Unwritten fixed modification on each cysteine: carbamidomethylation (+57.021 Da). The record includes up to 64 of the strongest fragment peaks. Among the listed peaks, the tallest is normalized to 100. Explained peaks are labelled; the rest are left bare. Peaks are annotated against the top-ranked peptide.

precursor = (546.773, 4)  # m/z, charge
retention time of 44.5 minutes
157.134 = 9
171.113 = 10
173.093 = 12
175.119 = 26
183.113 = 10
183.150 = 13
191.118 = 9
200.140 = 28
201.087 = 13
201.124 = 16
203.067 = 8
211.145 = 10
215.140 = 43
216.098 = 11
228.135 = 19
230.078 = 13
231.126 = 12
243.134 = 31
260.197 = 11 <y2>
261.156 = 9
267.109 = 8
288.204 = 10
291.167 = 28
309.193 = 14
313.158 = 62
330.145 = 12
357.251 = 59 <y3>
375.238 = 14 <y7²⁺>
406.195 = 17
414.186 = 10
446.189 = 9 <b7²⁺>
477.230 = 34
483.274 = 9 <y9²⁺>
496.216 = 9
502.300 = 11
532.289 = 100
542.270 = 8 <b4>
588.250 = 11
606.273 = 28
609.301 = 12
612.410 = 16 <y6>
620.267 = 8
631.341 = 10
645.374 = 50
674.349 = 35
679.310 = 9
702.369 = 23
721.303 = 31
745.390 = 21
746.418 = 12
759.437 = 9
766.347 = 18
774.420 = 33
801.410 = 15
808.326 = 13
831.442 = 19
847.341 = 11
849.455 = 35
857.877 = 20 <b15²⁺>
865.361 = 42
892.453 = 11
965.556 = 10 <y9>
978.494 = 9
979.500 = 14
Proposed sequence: KHEFM[Oxidation]SDTNLSEHAAIPLK
P(correct): 0.90
Modifications: oxidation on M5
Calculated monoisotopic mass: 2183.0681 Da
Explained intensity: 12%
Protein: Dedicator of cytokinesis protein 2 (DOCK2, Q92608)
Protein positions: 1726-1744
Precursor neutral mass: 2183.063 Da
Order not shown by the fragments: K1-F4, M5-D7, T8-L10, S11-E12, L18-K19
Probably co-isolated: LRFDIEGSDEADGSK (3+, m/z 546.92): y3 291.17, y4 406.20, y5 477.23, b4 532.29, y6 606.27, b5 645.37, y7 721.30, b6 774.42, b7 831.44, y9 865.36

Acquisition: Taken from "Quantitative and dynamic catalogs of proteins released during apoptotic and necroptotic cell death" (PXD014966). Organism of origin: Homo sapiens. The study maps proteins released by human myeloid cells undergoing TNF-induced apoptosis or necroptosis using label-free proteomics in time-course experiments. These runs are total proteomes of cells treated with vehicle, a caspase inhibitor, or TNF plus a SMAC mimetic for 1 to 7 hours. Sample details: treatment: vehicle (DMSO); time: 7 h; method: label-free. Enzyme used for proteolysis: trypsin. How were the ions fragmented? By HCD.